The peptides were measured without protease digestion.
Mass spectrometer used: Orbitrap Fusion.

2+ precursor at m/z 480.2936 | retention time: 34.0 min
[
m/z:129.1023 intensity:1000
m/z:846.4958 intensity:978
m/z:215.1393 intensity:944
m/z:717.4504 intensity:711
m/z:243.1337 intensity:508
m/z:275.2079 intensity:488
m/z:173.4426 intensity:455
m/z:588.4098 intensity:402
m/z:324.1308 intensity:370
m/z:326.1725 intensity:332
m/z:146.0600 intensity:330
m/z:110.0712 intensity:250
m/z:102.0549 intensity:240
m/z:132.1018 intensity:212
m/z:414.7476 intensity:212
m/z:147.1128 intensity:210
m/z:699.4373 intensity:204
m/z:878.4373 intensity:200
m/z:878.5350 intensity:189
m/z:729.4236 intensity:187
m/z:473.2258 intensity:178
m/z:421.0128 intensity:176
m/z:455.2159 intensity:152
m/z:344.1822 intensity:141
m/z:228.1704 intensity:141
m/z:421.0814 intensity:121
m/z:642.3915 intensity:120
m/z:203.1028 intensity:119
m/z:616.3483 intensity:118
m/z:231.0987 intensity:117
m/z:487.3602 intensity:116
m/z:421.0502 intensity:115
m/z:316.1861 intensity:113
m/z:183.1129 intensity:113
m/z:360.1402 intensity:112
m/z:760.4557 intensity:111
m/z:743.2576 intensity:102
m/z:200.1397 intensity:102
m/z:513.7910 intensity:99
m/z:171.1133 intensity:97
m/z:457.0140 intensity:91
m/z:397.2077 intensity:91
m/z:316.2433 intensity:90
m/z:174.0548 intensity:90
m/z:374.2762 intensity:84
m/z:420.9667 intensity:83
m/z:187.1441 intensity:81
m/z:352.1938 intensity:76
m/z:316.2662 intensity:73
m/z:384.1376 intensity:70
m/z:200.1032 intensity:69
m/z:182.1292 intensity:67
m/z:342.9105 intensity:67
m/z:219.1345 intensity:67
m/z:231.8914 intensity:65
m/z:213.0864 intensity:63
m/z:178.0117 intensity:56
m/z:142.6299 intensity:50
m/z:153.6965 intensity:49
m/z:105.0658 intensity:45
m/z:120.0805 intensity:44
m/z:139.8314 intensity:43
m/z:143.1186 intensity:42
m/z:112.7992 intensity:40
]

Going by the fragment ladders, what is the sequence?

Precursor m/z = 480.2936, charge = 2+, neutral mass = 958.573 Da.

y-ion ladder, read starting at the C-terminus, from H2O plus a proton (19.018):
y1 147.1128: +128.0950 = K
y2 275.2079: +128.0951 = K
y3 374.2762: +99.0683 = V
y4 487.3602: +113.0840 = L/I
y5 588.4098: +101.0496 = T
y6 717.4504: +129.0406 = E
y7 846.4958: +129.0454 = E
Difference between MH+ and the last y ion: 113.08 = L/I

b ladder, read from the N-terminal end, beginning with a proton (1.007):
b2 243.1337: +242.1264 = a gap that fits E + L/I, or K + N (order open)
b4 473.2258: +230.0921 = a gap that fits E + T, or M + V (order open)

The matched sequence, LEETLVKK, has a theoretical mass of 958.570 Da. Caveat: nothing in these steps tells L from I.

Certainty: 0.99
Annotated peaks:
129.1023 y1-H2O
846.4958 y7
215.1393 a2
717.4504 y6
243.1337 b2
275.2079 y2
588.4098 y5
102.0549 imm(E)
414.7476 y7-H2O^2+
147.1128 y1
699.4373 y6-H2O
473.2258 b4
455.2159 b4-H2O
344.1822 a3
228.1704 internal-VK
203.1028 internal-ET-CO
231.0987 internal-ET
487.3602 y4
360.1402 internal-EET
374.2762 y3
213.0864 internal-ET-H2O